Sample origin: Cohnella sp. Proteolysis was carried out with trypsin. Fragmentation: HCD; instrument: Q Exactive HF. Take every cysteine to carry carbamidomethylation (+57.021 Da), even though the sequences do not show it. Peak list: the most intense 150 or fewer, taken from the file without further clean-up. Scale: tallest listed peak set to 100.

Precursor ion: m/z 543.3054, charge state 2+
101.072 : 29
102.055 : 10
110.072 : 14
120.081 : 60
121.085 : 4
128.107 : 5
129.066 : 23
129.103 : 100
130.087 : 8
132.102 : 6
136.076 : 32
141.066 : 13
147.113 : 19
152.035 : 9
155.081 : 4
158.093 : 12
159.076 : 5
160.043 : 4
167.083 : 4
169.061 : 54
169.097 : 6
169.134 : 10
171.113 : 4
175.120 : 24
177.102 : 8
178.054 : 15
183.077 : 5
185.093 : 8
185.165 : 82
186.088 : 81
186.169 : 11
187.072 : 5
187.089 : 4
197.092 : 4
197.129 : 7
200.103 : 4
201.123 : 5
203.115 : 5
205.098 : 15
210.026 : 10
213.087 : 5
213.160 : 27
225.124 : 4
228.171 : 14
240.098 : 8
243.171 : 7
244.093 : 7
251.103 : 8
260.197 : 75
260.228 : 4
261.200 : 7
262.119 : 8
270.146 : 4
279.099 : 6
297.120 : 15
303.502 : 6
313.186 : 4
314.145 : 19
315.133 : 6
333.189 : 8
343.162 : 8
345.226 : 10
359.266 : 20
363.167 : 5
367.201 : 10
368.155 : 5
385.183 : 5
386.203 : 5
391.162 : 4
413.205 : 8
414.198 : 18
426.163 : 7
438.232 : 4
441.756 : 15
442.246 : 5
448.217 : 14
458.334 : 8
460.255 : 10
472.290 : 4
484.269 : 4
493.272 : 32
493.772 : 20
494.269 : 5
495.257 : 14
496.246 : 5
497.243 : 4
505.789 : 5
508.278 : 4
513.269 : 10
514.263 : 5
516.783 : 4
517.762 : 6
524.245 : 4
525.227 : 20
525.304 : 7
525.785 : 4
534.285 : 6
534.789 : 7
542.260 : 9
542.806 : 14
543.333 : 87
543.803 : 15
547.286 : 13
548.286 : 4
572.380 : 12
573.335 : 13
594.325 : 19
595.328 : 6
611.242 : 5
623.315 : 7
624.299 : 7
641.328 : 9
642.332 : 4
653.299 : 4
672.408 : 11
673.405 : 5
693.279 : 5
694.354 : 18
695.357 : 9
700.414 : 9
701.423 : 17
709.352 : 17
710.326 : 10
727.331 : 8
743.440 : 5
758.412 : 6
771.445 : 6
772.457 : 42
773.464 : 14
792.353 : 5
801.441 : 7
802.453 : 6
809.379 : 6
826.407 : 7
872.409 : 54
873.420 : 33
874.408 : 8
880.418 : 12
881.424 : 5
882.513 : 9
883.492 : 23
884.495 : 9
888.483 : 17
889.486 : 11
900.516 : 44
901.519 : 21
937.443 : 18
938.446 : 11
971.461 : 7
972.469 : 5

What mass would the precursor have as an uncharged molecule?
Take the m/z, subtract 1.00728, multiply what remains by 2, and you get 1084.596 Da.

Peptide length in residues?
Peptide length = 10 residues.

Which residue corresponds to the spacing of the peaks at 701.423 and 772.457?
That is a gap of 71.034, so it matches alanine (A) (residue mass 71.037).

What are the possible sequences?
GQQAENVVKL
Assignment confidence: confident

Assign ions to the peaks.
m/z 132.102: y1+
m/z 260.197: y2+
m/z 359.266: y3+
m/z 458.334: y4+
m/z 572.380: y5+
m/z 701.423: y6+
m/z 772.457: y7+
m/z 900.516: y8+
m/z 186.088: b2+
m/z 314.145: b3+
m/z 385.183: b4+
m/z 727.331: b7+
m/z 826.407: b8+
m/z 243.171: y2-NH3+
m/z 882.513: y8-H2O+
m/z 883.492: y8-NH3+
m/z 441.756: y8-H2O++
m/z 442.246: y8-NH3++
m/z 505.789: y9-H2O++
m/z 169.061: b2-NH3+
m/z 297.120: b3-NH3+
m/z 368.155: b4-NH3+
m/z 611.242: b6-NH3+
m/z 809.379: b8-NH3+
m/z 158.093: a2+
m/z 534.789: precursor-NH3++
m/z 313.186: NVV internal
m/z 315.133: AEN internal
m/z 343.162: ENV internal
m/z 414.198: AENV internal
m/z 101.072: Q immonium
m/z 102.055: E immonium
m/z 187.089: b2+ isotope
m/z 261.200: y2+ isotope
m/z 773.464: y7+ isotope
m/z 884.495: y8-NH3+ isotope
m/z 901.519: y8+ isotope

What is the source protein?
Cold-shock protein (KB449_27515, A0ABT6TPS9, Cohnella hashimotonis), residues 57 to 66.

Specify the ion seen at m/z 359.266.
m/z 359.266 = y3+; the last 3 residues (VKL), charge 1+.

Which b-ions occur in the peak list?
b2, b3, b4, b7 and b8.

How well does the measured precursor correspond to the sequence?
theoretical_mz=543.3011; error=+7.9 ppm.